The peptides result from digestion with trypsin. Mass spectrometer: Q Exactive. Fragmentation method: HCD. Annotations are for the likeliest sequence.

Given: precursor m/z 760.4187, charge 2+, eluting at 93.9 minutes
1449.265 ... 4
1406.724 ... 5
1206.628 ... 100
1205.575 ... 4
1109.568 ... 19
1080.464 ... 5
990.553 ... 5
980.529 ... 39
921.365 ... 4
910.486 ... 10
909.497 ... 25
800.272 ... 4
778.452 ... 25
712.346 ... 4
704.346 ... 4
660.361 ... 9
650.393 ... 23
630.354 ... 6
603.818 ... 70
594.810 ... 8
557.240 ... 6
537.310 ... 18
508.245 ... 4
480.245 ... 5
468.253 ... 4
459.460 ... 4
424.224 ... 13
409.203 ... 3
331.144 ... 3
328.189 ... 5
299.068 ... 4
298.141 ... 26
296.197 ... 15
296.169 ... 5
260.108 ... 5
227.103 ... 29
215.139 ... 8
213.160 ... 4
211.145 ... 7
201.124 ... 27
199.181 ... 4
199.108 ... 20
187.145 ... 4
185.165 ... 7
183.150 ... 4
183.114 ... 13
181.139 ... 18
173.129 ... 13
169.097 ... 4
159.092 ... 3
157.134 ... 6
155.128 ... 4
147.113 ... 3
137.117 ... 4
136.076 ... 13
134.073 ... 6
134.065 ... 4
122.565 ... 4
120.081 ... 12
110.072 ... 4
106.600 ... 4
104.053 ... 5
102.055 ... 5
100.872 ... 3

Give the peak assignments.
181.139 y1, 296.169 y2, 424.224 y3, 537.310 y4, 650.393 y5, 778.452 y6, 909.497 y7, 980.529 y8, 1109.568 y9, 1206.628 y10, 603.818 y10(2+), 660.361 y11(2+), 1406.724 y12, 201.124 b2, 594.810 y10-18(2+), 183.114 b2-18, 296.197 b3-18, 173.129 a2, 183.150 internal LP-28, 199.108 internal PE-28, 211.145 internal LP, 227.103 internal PE, 260.108 internal MQ, 298.141 internal PEA, 331.144 internal AMQ, 557.240 internal PEAMQ, 102.055 Imm-E, 104.053 Imm-M

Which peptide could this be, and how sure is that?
{"ISLPEAMQLLQDR[Label:13C(6)]": "confident"}

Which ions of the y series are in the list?
y1, y2, y3, y4, y5, y6, y7, y8, y9, y10, y11 and y12.

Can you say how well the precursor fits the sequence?
Calculation gives m/z 760.4158, hence an error of +3.8 ppm.